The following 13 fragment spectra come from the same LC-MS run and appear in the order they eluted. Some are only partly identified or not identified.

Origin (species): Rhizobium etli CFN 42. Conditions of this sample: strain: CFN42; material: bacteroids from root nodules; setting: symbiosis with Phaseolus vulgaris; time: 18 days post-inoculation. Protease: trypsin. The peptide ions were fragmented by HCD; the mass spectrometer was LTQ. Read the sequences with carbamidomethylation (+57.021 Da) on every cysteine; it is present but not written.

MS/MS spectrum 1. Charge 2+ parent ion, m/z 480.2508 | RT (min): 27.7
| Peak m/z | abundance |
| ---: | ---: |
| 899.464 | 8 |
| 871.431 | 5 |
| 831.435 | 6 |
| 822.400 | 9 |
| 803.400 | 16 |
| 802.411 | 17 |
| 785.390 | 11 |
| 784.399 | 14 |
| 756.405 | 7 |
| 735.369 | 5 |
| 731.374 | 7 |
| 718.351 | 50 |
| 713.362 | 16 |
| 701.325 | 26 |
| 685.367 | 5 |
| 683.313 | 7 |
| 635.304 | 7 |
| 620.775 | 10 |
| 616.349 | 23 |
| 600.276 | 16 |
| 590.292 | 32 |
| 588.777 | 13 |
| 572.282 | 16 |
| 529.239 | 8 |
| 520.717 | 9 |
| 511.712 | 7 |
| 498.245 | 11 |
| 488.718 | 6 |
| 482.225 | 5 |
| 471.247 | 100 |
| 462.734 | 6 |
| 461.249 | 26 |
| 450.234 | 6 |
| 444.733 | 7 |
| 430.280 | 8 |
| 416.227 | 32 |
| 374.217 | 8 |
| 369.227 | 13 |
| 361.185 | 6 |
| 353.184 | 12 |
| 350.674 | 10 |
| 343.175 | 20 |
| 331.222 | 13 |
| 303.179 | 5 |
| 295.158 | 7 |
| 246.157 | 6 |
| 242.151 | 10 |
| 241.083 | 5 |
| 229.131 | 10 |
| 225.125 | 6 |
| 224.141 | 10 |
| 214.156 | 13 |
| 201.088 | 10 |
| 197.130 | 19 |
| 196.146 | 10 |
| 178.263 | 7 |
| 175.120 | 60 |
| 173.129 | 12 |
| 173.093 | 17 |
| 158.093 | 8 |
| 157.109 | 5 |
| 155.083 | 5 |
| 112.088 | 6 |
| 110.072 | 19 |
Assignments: immonium R-NH3 at 112.088, y1-H2O at 157.109, y1-NH3 at 158.093, y1 at 175.120, a3 at 214.156, b3-H2O at 224.141, b3 at 242.151, y4^2 at 295.158, y2 at 331.222, y5-H2O^2 at 350.674, b4-H2O at 353.184, y6^2 at 416.227, y7^2 at 444.733, precursor-H2O^2 at 471.247, b5-H2O at 482.225, y4-NH3 at 572.282, y5-NH3 at 701.325, y5 at 718.351, b7 at 785.390, y6 at 831.435, y7-NH3 at 871.431
Hits:
1. AGLEEERR | 0.85
2. QLQESAQR | 0.05
3. QIEEERR | 0.05
The evidence is split between these peptides.
Molecular formula: C38H66N14O15
Calculated monoisotopic mass: 958.4832 Da
Backbone bonds with an ion: 6 of 7
Protein: DNA 3'-5' helicase (uvrD2, Q2K6E9)
Position in protein: 622-629
Protein's organism: Rhizobium etli
Another precursor seems to contribute: RADGEAIAR, charge 2, m/z 479.76; its peaks: y2 at 246.157, b3 at 343.175, y4 at 430.280, b5 at 529.239, b6 at 600.276, y6 at 616.349, b7 at 713.362, y7 at 731.374, b8 at 784.399, y8 at 802.411

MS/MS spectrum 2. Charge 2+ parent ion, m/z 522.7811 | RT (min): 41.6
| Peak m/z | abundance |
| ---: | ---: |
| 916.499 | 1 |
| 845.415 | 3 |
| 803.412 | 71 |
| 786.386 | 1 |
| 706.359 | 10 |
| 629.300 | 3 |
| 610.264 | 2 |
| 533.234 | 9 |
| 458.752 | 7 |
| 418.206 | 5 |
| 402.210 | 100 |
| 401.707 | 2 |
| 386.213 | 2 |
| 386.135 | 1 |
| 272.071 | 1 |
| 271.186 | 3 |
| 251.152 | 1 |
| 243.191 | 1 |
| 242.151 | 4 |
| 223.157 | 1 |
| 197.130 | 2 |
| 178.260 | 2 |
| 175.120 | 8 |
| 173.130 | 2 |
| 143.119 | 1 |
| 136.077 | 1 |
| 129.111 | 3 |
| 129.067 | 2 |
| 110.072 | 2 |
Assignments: y1 at 175.120, b2 at 242.151, y7^2 at 402.210, y8^2 at 458.752, int(PPM(ox)SSL) at 629.300, y6 at 706.359, y7-NH3 at 786.386, y7 at 803.412, y8 at 916.499
Hits:
1. QLPPM(ox)SSLR | 0.85
Molecular formula: C44H77N13O14S
Calculated monoisotopic mass: 1043.5434 Da
Backbone bonds with an ion: 4 of 8
Protein: DNA-binding transcriptional LysR family regulator (GGE46_006225, A0A7W6ZPG3)
Position in protein: 3-11
Protein's organism: Rhizobium etli

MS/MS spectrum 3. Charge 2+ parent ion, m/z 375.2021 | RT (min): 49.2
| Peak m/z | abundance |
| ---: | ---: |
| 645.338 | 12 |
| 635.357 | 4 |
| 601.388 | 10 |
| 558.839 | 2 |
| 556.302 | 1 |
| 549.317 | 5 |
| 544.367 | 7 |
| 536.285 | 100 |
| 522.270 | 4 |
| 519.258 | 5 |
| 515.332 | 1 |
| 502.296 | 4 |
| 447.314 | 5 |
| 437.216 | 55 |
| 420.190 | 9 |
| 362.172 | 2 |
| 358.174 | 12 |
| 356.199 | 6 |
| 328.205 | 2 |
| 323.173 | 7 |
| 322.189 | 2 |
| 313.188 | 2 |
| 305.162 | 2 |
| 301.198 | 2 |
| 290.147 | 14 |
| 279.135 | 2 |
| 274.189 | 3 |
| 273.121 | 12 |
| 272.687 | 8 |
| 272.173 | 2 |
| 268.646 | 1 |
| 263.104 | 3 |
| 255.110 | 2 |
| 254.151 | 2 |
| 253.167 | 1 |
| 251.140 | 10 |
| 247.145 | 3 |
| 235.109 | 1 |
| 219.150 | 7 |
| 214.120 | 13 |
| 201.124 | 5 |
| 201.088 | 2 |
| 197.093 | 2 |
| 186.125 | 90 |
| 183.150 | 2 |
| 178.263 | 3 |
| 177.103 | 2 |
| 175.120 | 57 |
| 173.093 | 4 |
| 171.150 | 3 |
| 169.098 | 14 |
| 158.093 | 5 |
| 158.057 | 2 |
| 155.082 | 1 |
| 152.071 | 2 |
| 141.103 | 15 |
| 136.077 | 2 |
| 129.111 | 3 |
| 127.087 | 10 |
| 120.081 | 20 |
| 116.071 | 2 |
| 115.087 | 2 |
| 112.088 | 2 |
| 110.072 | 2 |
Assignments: nothing assigned
Hits: no reliable match

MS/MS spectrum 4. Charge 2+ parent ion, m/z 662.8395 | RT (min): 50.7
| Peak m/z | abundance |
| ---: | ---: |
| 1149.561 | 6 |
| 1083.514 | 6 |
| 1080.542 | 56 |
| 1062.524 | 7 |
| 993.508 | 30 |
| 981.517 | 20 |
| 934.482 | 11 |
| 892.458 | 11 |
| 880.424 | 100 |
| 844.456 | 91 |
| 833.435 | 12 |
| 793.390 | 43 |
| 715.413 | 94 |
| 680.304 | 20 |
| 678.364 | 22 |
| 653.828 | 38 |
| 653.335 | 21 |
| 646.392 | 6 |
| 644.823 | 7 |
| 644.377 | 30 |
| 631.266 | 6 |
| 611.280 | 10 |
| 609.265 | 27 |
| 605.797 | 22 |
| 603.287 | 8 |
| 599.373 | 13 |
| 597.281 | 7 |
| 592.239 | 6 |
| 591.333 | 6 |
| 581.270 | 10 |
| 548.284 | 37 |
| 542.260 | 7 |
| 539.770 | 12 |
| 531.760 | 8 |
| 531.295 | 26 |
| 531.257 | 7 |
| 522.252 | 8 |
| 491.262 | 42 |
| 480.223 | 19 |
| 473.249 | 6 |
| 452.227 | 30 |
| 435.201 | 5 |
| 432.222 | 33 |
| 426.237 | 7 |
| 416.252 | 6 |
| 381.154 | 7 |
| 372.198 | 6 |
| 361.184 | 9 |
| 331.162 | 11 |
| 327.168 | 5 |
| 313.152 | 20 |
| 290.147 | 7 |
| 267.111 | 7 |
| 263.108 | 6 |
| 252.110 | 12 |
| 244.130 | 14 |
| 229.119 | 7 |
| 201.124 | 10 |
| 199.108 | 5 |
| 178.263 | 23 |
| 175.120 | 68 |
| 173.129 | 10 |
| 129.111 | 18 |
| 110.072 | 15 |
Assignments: nothing assigned
Hits: unassigned
Some peaks fit a peptide that may have been co-isolated: LDNHEALVAADR, charge 2, m/z 662.34; its peaks: y1 at 175.120, b2 at 229.119, y2 at 290.147, y3 at 361.184, y4 at 432.222, b4 at 480.223, b5 at 609.265, y6 at 644.377, b6 at 680.304, y7 at 715.413, y8 at 844.456, b8 at 892.458, y9 at 981.517, b11 at 1149.561

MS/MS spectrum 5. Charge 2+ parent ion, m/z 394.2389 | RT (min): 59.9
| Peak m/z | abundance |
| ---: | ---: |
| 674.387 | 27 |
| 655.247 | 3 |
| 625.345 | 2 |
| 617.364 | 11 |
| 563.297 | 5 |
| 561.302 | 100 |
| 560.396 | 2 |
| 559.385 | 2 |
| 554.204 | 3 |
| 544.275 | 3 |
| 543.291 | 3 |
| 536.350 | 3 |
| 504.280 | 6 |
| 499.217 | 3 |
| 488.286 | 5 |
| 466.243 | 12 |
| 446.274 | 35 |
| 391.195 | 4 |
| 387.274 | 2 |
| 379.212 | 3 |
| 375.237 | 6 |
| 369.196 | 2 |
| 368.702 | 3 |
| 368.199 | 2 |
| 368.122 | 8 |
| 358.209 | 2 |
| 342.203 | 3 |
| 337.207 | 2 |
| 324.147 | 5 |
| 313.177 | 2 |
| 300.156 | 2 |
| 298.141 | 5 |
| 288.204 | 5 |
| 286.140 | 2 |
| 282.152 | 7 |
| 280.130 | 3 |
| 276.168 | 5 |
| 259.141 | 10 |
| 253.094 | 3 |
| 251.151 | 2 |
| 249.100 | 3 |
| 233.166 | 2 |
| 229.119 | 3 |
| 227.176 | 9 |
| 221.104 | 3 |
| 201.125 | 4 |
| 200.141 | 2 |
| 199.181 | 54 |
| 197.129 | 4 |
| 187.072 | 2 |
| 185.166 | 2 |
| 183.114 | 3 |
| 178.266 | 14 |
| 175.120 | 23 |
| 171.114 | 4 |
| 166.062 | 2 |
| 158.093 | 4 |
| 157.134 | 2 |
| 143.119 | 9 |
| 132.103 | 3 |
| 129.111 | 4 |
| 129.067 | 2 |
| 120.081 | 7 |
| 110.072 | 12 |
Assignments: int(AV-CO) at 143.119, y1-NH3 at 158.093, int(AV) at 171.114, y1 at 175.120, int(VT-H2O) at 183.114, int(DA) at 187.072, a2 at 199.181, int(VT) at 201.125, b2 at 227.176, int(LD) at 229.119, y2-NH3 at 259.141, y2 at 276.168, int(DAV) at 286.140, int(LDA) at 300.156, b3 at 342.203, y3-NH3 at 358.209, y3 at 375.237, y4 at 446.274, y5-H2O at 543.291, y5-NH3 at 544.275, y5 at 561.302, y6 at 674.387
Hits:
1. LLDAVTR | 0.50
2. IIDAVTR | 0.50
I/L variants: identical fragment masses.

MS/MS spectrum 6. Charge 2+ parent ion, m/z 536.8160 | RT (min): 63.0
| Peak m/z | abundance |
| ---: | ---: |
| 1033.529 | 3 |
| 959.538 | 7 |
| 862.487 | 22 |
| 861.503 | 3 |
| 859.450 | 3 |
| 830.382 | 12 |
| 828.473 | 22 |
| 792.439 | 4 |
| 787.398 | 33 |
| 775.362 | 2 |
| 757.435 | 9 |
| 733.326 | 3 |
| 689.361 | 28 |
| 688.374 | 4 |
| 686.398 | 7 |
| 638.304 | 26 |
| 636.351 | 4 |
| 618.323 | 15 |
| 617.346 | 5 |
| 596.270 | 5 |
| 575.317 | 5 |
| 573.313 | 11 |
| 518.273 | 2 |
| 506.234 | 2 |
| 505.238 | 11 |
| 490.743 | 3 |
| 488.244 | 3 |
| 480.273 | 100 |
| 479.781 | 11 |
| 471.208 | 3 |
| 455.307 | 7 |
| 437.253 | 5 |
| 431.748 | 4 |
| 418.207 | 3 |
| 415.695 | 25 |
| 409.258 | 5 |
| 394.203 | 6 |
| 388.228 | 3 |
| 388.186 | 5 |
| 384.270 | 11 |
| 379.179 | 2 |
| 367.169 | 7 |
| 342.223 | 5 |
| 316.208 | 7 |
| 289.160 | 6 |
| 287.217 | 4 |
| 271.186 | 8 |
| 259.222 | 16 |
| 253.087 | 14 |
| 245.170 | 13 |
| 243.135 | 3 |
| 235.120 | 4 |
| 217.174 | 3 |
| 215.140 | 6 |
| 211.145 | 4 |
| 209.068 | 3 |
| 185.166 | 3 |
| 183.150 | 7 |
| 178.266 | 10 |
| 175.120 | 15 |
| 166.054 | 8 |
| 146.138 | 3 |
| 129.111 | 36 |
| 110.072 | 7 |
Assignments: nothing assigned
Hits: unidentified

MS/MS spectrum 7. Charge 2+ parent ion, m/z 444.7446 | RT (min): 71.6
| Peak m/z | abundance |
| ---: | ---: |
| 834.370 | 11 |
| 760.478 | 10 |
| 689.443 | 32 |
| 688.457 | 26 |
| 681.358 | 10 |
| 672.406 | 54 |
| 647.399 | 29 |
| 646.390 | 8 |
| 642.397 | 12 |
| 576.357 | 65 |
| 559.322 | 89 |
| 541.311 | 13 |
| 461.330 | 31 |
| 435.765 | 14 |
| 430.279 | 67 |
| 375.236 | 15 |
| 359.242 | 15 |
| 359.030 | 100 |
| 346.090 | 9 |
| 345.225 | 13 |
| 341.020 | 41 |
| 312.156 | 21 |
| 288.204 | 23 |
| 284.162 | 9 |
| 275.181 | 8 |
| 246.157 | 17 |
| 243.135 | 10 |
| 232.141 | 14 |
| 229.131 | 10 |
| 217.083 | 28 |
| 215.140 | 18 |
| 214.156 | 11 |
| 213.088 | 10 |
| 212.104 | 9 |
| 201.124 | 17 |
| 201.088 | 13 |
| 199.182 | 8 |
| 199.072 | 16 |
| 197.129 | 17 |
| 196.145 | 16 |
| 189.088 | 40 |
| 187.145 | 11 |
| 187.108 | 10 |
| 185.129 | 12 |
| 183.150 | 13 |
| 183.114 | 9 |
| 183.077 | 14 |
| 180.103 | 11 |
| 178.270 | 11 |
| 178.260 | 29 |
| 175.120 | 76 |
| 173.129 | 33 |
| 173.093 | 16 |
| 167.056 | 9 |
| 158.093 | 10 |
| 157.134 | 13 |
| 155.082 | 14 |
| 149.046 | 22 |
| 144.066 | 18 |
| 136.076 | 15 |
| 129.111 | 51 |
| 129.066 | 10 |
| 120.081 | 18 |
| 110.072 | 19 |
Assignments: y1-NH3 at 158.093, y1 at 175.120, a2 at 189.088, b2-H2O at 199.072, b2 at 217.083, y2-NH3 at 229.131, y2 at 246.157, b3-H2O at 312.156, y3 at 359.242, y4 at 430.279, y5-H2O at 541.311, y5 at 559.322, y6 at 672.406
Hits:
1. DTLEAIAR | 0.95
Molecular formula: C37H65N11O14
Calculated monoisotopic mass: 887.4712 Da
Backbone bonds with an ion: 6 of 7
Protein: Probable transcriptional regulator protein, TetR family (RHE_CH01197, Q2KAY4)
Position in protein: 186-193
Protein's organism: Rhizobium etli

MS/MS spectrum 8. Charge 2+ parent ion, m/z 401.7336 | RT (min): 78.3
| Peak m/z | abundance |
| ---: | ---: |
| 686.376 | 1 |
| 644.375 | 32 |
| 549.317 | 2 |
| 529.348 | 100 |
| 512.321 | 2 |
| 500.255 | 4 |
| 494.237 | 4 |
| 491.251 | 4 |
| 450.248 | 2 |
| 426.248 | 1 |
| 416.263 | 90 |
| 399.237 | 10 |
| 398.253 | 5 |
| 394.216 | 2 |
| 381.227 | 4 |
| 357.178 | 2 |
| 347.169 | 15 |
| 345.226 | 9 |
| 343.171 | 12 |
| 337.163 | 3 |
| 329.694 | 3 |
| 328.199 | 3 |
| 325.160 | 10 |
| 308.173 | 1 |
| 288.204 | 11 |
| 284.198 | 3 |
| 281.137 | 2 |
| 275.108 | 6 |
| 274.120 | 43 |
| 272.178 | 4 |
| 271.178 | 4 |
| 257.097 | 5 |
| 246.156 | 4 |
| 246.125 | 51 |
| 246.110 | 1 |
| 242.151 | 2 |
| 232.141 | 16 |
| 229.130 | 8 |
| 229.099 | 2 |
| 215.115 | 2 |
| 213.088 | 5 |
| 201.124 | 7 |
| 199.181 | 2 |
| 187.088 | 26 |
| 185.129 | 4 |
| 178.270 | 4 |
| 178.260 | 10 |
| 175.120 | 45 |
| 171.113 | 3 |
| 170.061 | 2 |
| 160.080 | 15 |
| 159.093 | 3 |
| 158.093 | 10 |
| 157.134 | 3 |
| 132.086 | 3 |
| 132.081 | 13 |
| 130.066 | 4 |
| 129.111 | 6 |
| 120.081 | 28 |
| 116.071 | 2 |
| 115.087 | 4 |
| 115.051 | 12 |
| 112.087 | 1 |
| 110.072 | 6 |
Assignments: immonium R-NH3 at 112.087, int(IA-CO) at 157.134, y1-NH3 at 158.093, immonium W at 159.093, int(AV) at 171.113, y1 at 175.120, int(IA) at 185.129, y2-NH3 at 229.130, int(AVA) at 242.151, a2 at 246.125, y2 at 246.156, b2 at 274.120, int(IAV) at 284.198, y3-NH3 at 328.199, y3 at 345.226, y4-H2O at 398.253, y4-NH3 at 399.237, y4 at 416.263, y5-NH3 at 512.321, y5 at 529.348
Hits:
1. SWIAVAR | 0.90
Molecular formula: C37H59N11O9
Calculated monoisotopic mass: 801.4497 Da
Backbone bonds with an ion: 5 of 6
Protein: Probable transcriptional regulator protein, MarR family (RHE_CH02389, Q2K7L7)
Position in protein: 16-22
Protein's organism: Rhizobium etli

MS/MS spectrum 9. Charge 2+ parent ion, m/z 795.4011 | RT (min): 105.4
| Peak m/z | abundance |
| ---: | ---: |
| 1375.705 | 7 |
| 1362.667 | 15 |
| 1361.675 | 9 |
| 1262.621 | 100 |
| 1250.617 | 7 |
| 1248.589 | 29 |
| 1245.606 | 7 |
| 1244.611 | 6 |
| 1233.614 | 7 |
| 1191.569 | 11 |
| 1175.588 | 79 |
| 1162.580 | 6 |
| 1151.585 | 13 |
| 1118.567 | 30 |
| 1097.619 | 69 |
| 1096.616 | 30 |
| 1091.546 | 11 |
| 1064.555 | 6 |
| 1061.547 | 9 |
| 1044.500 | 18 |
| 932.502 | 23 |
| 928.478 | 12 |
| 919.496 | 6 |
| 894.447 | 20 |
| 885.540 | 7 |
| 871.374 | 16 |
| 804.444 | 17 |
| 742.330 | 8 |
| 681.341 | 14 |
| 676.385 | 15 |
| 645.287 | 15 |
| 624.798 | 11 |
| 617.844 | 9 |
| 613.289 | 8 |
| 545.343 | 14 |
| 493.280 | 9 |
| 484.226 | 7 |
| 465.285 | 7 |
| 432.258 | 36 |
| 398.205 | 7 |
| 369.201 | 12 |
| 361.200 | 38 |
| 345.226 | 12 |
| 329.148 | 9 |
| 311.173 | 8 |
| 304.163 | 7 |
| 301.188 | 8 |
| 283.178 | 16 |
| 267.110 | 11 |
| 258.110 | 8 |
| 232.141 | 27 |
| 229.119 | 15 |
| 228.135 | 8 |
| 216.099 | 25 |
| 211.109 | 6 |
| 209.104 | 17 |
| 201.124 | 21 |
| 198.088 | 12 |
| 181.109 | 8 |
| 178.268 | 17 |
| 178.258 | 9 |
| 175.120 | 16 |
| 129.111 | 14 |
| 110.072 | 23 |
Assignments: y1 at 175.120, b2-NH3 at 211.109, b2 at 228.135, y2 at 304.163, y5 at 645.287, y8 at 928.478, y9 at 1091.546, y10 at 1162.580, y11 at 1233.614, y12 at 1362.667
Hits:
1. VQEAAYGLIPEDER | 0.90
Molecular formula: C69H108N18O25
Calculated monoisotopic mass: 1588.7733 Da
Backbone bonds with an ion: 8 of 13
Protein: histidine kinase (RHE_PC00094, Q2K1D9)
Position in protein: 693-706
Protein's organism: Rhizobium etli

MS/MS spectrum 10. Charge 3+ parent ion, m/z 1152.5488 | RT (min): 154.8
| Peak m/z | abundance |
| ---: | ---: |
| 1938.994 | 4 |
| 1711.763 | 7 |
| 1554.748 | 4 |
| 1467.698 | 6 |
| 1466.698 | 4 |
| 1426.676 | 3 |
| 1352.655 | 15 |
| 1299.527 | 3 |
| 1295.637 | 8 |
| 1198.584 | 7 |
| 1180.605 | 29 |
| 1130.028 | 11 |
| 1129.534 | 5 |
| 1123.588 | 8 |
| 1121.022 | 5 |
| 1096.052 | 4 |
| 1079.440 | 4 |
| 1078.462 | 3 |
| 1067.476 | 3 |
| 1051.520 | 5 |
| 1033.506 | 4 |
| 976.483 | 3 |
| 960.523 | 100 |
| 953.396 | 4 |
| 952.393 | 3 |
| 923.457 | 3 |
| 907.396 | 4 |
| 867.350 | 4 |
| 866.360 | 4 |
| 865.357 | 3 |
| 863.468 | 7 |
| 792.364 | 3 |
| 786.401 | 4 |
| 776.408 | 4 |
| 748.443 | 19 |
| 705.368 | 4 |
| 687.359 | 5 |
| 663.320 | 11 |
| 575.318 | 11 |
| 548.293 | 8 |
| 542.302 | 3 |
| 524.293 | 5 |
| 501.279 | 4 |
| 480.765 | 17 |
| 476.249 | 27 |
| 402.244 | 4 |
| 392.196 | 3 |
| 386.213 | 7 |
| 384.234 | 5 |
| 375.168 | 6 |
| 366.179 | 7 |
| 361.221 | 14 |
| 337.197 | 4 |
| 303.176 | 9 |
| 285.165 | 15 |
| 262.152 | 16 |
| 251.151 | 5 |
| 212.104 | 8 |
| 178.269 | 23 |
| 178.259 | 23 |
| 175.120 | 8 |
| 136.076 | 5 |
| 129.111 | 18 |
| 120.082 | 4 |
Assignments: nothing assigned
Hits: no confident match

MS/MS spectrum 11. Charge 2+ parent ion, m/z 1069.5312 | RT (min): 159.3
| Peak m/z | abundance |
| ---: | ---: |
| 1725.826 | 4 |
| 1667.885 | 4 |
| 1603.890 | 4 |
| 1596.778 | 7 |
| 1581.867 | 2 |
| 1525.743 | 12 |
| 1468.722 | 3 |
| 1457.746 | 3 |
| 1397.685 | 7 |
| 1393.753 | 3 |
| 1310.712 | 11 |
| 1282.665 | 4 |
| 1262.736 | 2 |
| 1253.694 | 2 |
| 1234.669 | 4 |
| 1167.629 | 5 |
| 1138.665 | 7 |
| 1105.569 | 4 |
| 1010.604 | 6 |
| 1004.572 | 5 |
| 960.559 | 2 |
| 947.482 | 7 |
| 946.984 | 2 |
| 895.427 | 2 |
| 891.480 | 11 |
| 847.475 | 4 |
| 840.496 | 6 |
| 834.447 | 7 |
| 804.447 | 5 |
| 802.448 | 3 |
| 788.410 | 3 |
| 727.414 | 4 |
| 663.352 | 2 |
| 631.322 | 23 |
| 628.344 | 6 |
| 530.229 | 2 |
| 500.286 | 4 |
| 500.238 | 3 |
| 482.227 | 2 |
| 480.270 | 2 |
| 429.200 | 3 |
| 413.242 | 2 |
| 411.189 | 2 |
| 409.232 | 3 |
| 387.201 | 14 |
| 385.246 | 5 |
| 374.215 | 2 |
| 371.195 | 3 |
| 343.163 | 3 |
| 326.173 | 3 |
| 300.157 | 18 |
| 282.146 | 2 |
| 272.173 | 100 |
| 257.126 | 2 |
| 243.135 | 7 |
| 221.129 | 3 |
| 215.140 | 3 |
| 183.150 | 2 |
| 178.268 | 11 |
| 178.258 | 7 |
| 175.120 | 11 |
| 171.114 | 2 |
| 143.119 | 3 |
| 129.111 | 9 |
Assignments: nothing assigned
Hits: not identified
Some peaks fit a peptide that may have been co-isolated: GAVGADPLM(ox)GDGAGILVQIPDR, charge 2, m/z 1069.55; its peaks: y1 at 175.120, y3 at 387.201, y4 at 500.286, y5 at 628.344, y6 at 727.414, y7 at 840.496, y9 at 1010.604, y11 at 1138.665, y13 at 1310.712, y14 at 1457.746, y16 at 1667.885

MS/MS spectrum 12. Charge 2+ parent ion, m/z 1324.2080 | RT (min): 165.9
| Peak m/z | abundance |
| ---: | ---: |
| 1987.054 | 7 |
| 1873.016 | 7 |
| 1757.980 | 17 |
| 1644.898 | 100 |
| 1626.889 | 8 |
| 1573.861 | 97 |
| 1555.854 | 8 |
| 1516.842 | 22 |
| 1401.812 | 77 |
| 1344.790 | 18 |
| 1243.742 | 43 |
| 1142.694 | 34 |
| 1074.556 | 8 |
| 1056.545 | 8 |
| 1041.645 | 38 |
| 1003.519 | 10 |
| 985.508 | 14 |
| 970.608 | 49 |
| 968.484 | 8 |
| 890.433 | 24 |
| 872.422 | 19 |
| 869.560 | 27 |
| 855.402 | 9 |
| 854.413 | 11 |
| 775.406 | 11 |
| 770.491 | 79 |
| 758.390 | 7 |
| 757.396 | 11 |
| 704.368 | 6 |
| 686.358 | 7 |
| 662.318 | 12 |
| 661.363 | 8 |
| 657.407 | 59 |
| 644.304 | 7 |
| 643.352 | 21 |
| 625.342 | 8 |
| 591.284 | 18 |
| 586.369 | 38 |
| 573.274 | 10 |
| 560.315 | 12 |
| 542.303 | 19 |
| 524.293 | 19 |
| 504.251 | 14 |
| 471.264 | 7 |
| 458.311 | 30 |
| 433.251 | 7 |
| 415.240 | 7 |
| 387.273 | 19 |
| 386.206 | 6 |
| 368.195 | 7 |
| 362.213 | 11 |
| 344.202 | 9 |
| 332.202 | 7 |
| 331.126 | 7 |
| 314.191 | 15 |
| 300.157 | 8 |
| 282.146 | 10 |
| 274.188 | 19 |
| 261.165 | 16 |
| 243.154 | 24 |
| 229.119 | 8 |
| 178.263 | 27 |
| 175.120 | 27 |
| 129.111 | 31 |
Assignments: nothing assigned
Hits: not identified

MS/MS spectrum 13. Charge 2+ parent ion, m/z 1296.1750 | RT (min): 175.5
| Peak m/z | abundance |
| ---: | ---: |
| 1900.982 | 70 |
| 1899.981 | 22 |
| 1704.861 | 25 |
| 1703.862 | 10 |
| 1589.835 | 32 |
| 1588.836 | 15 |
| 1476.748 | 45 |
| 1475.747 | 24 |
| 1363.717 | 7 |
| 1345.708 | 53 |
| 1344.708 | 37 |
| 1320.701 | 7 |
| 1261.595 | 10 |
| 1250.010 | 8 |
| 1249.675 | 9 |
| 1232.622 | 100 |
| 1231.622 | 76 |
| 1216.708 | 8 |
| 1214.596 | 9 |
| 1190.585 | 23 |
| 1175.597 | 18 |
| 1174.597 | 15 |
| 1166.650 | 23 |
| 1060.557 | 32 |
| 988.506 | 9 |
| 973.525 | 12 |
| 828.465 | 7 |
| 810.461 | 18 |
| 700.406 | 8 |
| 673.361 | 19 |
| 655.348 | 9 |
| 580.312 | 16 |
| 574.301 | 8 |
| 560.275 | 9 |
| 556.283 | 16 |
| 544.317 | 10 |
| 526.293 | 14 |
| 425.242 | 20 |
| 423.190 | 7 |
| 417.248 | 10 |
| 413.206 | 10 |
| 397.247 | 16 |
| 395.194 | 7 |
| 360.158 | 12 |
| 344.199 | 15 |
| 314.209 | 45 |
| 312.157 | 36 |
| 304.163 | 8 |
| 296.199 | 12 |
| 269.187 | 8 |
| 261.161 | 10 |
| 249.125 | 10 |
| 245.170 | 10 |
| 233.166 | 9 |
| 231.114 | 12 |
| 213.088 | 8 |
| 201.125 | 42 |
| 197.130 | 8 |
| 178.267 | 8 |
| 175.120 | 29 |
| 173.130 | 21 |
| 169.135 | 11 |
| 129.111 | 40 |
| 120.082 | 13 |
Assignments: nothing assigned
Hits: no confident match